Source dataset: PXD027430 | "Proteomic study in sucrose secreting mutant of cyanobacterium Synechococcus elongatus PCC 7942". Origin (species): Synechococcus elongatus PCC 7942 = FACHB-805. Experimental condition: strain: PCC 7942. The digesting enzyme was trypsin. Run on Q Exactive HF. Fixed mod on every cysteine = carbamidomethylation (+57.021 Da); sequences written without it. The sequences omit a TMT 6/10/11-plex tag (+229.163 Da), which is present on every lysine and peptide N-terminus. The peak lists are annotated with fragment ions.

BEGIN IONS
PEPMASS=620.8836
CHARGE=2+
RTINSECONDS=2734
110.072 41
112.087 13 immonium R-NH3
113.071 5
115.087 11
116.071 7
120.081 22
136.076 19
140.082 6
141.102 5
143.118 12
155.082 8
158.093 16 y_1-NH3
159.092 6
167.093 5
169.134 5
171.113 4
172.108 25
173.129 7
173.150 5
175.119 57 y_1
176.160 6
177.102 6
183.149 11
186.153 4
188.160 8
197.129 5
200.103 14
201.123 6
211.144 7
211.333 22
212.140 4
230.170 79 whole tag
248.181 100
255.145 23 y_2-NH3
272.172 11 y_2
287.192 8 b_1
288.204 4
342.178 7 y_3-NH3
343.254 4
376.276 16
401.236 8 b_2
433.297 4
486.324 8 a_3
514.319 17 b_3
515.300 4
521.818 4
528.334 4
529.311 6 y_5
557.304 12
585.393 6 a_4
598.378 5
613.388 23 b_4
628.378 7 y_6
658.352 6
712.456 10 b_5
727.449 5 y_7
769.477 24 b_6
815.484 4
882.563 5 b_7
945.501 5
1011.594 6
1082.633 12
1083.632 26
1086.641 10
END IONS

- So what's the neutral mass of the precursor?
  Take the m/z, subtract 1.00728, multiply what remains by 2, and you get 1239.753 Da.

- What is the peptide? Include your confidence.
  - GNLVVGISPR: 99%

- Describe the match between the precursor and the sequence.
  The error is +2.0 ppm relative to the theoretical m/z of 620.8824.

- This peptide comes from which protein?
  Methyltransferase domain-containing protein (Synpcc7942_1888, Q31M01), residues 336 to 345.

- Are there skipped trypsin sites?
  Zero missed sites.

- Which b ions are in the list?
  b1, b2, b3, b4, b5, b6 and b7.